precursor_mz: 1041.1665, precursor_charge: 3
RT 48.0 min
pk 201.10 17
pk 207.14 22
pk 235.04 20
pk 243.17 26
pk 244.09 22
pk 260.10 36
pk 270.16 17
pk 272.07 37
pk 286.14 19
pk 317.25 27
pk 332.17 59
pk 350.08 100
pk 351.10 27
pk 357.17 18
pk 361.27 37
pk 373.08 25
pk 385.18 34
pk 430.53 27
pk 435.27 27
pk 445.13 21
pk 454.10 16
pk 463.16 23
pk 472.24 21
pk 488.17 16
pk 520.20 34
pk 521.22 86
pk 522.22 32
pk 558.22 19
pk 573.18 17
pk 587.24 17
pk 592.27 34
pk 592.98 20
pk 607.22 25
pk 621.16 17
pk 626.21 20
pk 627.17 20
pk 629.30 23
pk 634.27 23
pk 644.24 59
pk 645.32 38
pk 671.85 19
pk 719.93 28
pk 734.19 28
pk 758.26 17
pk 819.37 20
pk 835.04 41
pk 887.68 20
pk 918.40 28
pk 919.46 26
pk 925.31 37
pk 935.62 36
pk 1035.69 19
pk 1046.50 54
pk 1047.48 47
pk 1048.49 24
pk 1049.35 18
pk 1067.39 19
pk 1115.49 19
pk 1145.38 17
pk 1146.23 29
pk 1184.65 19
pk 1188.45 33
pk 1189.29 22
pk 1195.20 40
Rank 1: FSDLGVDVKEDDTMDITGHGAGNLIC(cam)TLK
Reliability: confident, 99%
Alternative assignments: none close
Modifications: carbamidomethylation on C26
Molecular formula: C132H213N35O48S2
Precursor error: +1.1 ppm
Matched intensity: 36%
Cleavages seen: 13 of 28
Order taken from the database: F1-S2, V6-D7, V8-G18, G22-L24, L28-K29
Peaks accounted for:
260.10	y2
361.27	y3
521.22	y4
634.27	y5
918.40	y8
1046.50	y10
592.27	y11(2+)
235.04	b2
350.08	b3
463.16	b4
520.20	b5
734.19	b7
1067.39	b20(2+)
445.13	b4-H2O
207.14	a2
1188.45	b23(2+) or b11-NH3
351.10	b3 isotope
522.22	y4 isotope

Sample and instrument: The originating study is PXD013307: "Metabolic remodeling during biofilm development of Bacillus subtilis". The sample comes from Bacillus subtilis subsp. subtilis NCIB 3610 = ATCC 6051 = DSM 10. The sample: strain: NCIB 3610; material: pellicle biofilm cells; time: 28 h. The protease used was trypsin. Which fragmentation method? HCD. MS2 resolution: low (0.5 m/z tolerance).